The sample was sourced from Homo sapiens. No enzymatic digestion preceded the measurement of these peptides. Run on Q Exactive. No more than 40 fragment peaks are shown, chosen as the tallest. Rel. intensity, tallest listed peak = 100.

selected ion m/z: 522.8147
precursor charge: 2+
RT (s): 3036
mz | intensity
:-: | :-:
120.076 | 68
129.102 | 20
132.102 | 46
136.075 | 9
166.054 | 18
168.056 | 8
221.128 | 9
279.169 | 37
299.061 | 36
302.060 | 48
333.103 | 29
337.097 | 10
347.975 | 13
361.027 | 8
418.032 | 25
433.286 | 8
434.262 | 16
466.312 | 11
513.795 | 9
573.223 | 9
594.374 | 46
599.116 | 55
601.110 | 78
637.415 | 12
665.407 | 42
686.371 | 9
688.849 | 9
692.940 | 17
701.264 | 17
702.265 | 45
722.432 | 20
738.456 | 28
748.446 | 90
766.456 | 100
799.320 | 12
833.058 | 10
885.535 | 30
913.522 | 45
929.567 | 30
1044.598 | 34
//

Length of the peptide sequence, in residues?
Length: 9 residues.

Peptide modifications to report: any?
No, there is none to report.

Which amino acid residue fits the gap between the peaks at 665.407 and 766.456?
The match is threonine (T): gap 101.049, residue mass 101.048.

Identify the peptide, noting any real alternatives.
RPVLQATFL
Probability correct: 99%

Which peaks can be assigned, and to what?
132.102: y1
279.169: y2
466.312: b4
594.374: b5
637.415: a6
665.407: b6
738.456: a7
748.446: b7-H2O
766.456: b7
913.522: b8

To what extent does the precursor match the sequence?
The expected m/z is 522.8137, making the error +2.0 ppm.

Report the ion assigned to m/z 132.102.
You are looking at y1 at m/z 132.102, which corresponds to the last residue (L), charge 1+.